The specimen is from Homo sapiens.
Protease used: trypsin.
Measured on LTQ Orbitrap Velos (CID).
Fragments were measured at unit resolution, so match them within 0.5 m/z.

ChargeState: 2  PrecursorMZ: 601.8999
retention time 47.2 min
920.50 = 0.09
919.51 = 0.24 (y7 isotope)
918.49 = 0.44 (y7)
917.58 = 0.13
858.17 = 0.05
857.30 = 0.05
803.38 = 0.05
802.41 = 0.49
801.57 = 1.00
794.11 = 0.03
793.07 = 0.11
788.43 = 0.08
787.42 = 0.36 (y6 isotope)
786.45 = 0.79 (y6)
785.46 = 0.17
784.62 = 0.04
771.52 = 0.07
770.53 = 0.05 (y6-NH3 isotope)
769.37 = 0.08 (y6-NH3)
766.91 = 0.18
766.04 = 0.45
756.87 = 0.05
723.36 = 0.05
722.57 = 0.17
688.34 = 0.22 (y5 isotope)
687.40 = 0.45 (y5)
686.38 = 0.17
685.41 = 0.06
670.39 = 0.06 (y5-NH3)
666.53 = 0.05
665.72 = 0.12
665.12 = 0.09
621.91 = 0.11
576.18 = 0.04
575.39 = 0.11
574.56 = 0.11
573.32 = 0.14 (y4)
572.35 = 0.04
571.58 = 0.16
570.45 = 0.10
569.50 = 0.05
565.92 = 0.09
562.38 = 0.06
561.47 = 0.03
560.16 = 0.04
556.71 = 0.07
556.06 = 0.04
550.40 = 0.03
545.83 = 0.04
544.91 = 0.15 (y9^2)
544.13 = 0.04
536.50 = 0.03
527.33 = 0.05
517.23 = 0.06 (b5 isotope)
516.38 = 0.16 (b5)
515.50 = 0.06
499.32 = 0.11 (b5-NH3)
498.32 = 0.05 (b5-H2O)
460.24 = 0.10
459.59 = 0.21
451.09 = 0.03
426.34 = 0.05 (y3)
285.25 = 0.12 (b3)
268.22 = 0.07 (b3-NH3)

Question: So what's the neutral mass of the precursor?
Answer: Using (m/z − 1.00728) × 2, the mass is 1201.785 Da.

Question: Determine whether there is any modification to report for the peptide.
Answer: Yes, it has a SILAC label on K4, a SILAC label on K8 and a heavy SILAC label on R10.

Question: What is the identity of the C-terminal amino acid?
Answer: It is arginine (R).

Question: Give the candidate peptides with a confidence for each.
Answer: NGIK[+4.0251]VNFK[+4.0251]IR[+6.0201], high, 99%

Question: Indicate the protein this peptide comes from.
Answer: Green fluorescent protein (GFP, P42212, Aequorea victoria), residues 159 to 168.

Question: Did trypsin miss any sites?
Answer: There are none.

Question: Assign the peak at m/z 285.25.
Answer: The peak at m/z 285.25 is b3: the first 3 residues (NGI), charge 1+.